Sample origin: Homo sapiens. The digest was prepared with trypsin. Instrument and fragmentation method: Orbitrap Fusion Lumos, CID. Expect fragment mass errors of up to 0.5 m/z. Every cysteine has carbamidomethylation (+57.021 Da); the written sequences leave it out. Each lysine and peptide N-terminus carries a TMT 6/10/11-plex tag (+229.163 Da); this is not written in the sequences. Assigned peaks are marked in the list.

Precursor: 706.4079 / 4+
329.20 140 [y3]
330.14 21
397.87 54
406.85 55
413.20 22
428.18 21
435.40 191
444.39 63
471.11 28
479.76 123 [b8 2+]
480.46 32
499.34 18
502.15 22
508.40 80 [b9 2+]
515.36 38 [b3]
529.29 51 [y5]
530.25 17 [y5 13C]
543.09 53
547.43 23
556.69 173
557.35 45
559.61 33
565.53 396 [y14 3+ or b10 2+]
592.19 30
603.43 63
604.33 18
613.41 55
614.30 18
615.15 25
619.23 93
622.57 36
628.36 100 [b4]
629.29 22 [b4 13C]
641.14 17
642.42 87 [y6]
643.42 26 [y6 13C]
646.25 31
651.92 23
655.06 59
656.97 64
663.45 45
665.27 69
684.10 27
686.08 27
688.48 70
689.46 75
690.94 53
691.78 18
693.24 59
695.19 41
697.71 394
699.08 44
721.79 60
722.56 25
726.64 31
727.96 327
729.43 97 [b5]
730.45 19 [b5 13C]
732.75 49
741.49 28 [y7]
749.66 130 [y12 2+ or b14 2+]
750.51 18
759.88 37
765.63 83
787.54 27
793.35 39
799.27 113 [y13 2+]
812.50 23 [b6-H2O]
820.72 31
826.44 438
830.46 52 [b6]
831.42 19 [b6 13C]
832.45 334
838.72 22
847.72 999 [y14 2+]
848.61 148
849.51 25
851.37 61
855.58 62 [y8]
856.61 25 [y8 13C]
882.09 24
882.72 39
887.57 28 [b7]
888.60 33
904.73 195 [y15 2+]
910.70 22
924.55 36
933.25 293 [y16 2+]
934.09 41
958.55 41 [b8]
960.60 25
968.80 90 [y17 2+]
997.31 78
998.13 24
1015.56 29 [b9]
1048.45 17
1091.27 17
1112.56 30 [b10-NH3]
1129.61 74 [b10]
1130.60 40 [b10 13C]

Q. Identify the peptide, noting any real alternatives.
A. ADVLTTGAGNPVGDKLNVITVGPR (confidence 99%)

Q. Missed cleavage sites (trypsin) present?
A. The enzyme failed to cut after K15, giving a count of 1.

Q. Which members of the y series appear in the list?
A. y3, y5, y6, y7, y8, y13, y14, y15, y16 and y17.